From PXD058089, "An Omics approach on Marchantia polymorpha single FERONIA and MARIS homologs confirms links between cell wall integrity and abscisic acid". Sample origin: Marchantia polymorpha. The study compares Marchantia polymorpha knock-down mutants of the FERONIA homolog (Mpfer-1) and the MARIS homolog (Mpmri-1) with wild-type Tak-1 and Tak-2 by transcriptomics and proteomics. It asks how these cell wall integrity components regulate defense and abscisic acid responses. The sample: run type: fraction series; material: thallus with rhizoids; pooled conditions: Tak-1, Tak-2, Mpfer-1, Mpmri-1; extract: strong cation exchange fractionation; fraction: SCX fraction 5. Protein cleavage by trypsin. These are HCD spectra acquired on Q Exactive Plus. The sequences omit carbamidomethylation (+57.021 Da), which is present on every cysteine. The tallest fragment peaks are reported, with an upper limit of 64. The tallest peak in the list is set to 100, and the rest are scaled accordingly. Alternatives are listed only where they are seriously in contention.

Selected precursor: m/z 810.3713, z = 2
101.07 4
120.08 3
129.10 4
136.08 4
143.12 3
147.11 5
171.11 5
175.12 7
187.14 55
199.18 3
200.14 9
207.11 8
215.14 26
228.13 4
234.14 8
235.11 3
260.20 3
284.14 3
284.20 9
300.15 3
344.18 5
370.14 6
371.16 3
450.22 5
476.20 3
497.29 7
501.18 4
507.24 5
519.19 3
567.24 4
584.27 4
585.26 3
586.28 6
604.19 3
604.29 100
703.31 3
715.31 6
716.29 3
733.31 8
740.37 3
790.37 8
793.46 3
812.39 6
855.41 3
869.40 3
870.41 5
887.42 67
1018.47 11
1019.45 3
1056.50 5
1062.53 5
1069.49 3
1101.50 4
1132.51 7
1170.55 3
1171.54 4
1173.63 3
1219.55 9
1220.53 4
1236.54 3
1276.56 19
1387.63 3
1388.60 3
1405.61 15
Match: TLEGSNMPWPGSESK [almost certain, 99%]
Modifications: none
Calculated mass: 1618.7297 Da
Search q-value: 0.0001
Precursor neutral mass: 1618.728 Da
Assignments:
129.10	y(1)-H2O
147.11	y(1)
187.14	a(2)
215.14	b(2)
234.14	y(2)
284.14	int PW
300.15	int LEG
344.18	b(3)
371.16	int PGSE
450.22	y(4)
507.24	y(5)
584.27	b(6)-H2O
585.26	b(6)-NH3
586.28	y(6)-H2O
604.29	y(6)
703.31	y(13)²⁺
715.31	b(7)-H2O
716.29	b(7)-NH3
733.31	b(7)
790.37	y(7)
887.42	y(8)
1018.47	y(9)
1132.51	y(10)
1219.55	y(11)
1276.56	y(12)
1405.61	y(13)